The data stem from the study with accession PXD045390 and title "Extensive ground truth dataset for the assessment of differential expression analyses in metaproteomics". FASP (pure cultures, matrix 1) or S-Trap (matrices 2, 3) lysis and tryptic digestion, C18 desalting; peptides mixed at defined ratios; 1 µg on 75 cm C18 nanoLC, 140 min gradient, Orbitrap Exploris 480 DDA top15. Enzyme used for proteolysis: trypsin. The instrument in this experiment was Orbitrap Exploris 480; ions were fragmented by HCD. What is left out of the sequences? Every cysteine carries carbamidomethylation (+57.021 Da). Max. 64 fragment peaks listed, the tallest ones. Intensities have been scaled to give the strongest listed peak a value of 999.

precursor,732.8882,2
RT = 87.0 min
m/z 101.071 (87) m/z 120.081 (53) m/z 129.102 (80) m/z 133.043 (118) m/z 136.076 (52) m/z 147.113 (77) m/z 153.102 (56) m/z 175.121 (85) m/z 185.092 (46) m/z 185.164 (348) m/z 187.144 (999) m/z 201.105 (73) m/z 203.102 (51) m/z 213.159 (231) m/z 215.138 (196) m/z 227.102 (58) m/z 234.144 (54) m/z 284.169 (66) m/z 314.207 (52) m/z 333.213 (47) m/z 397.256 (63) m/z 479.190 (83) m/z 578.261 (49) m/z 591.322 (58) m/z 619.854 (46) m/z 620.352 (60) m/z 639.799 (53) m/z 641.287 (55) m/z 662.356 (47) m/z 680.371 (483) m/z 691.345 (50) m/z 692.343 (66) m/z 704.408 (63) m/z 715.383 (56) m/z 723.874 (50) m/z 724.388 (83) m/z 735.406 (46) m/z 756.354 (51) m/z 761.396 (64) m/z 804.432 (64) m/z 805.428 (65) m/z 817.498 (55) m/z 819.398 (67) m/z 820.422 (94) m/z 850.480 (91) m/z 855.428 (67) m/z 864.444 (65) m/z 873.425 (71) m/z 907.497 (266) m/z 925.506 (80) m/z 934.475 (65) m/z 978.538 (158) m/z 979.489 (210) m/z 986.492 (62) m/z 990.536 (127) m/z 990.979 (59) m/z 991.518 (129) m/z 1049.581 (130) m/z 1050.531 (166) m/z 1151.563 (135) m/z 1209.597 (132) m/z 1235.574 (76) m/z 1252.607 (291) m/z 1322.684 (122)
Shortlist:
* VITTADEMASIVSK (confidence 0.99)
PTMs: none
Theoretical neutral mass: 1463.7541 Da
Mass error: +5.3 ppm
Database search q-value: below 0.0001
Ion assignments: [(129.102, "y1-H2O"), (147.113, "y1"), (185.164, "a2"), (213.159, "b2"), (234.144, "y2"), (314.207, "b3"), (333.213, "y3"), (723.874, "parent-H2O^2+"), (735.406, "y7"), (864.444, "y8"), (1151.563, "y11"), (1235.574, "y12-NH3"), (1252.607, "y12")]
Likely also present: TIGGENTTVLCAAGGLPGELHK [z=3] - b2 215.138, y2 284.169, y3 397.256, y6 680.371, y8 850.480, b9 873.425, y9 907.497, y10 978.538, y12 1209.597, y13 1322.684